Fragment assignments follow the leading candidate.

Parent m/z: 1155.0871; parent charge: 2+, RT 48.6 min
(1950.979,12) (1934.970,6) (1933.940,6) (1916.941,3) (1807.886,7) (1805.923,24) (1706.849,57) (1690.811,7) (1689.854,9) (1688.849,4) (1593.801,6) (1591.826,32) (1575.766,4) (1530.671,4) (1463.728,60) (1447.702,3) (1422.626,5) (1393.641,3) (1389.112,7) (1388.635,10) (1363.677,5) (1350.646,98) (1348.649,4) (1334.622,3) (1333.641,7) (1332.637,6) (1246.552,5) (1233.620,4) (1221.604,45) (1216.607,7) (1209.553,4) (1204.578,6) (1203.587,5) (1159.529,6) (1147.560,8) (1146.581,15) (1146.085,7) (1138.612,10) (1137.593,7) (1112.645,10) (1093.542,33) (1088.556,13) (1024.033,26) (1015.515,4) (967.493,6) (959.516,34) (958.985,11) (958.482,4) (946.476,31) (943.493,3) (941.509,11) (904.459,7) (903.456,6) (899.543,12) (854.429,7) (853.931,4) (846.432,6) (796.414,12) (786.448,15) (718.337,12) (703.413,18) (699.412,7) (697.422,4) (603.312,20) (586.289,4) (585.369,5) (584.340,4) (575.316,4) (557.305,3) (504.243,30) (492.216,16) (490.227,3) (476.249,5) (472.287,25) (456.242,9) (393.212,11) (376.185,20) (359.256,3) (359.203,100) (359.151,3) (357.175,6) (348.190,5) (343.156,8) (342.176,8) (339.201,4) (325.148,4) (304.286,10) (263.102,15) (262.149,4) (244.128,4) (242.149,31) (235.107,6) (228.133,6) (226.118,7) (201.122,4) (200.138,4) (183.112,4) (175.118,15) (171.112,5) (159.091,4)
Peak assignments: 175.118 is y1 +R, 262.149 is y2 +S, 359.203 is y3 +P, 472.287 is y4 +L, 585.369 is y5 +L, 699.412 is y6 +N, 786.448 is y7 +S, 946.476 is y8 +C[Carbamidomethyl], 1093.542 is y9 +F, 1221.604 is y10 +Q, 1350.646 is y11 +E, 1463.728 is y12 +I, 1591.826 is y13 +K, 796.414 is y13++, 1706.849 is y14 +D, 853.931 is y14++, 1805.923 is y15 +V, 903.456 is y15++, 967.493 is y16++ +Q, 1024.033 is y17++ +I, 263.102 is b2 +FD, 376.185 is b3 +I, 504.243 is b4 +Q, 603.312 is b5 +V, 718.337 is b6 +D, 846.432 is b7 +K, 959.516 is b8 +I, 1088.556 is b9 +E, 1216.607 is b10 +Q, 1363.677 is b11 +F, 1950.979 is b16, 342.176 is y3-NH3, 1203.587 is y10-H2O, 1204.578 is y10-NH3, 1332.637 is y11-H2O, 1688.849 is y14-H2O, 1916.941 is y16-NH3, 958.482 is y16-H2O++, 958.985 is y16-NH3++, 586.289 is b5-NH3, 941.509 is b8-H2O, 1933.940 is b16-NH3, 1015.515 is b17-H2O++, 235.107 is a2, 348.190 is a3, 476.249 is a4, 575.316 is a5, 1146.085 is parent-H2O++, 200.138 is internal QV-CO, 228.133 is internal QV, 242.149 is internal IQ, 244.128 is internal DK, 357.175 is internal DIQ, 456.242 is internal DIQV, 854.429 is y14++ isotope, 1146.581 is parent-H2O++ isotope, 1333.641 is y11-H2O isotope
Assignment: FDIQVDKIEQFC[Carbamidomethyl]SNLLPSR
How sure: 0.99
Calculated mass: 2308.1522 Da
Precursor mass error: +3.2 ppm
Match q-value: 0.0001
Protein: Ribosomal protein RPS15A (TGGT1_234450, S7UWC7)
Neutral mass: 2308.160 Da

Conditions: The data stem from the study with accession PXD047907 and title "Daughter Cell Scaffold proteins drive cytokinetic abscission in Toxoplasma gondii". Species of origin: Toxoplasma gondii GT1. Tachyzoite lysates immunoprecipitated with anti-HA (Protein A beads); inputs urea/trypsin digested, IPs digested with iST kit (Trypsin/LysC); nanoLC C18 90 min gradient on Q Exactive HF, DDA top20 HCD. Conditions of this sample: material: tachyzoites. For digestion, trypsin was used.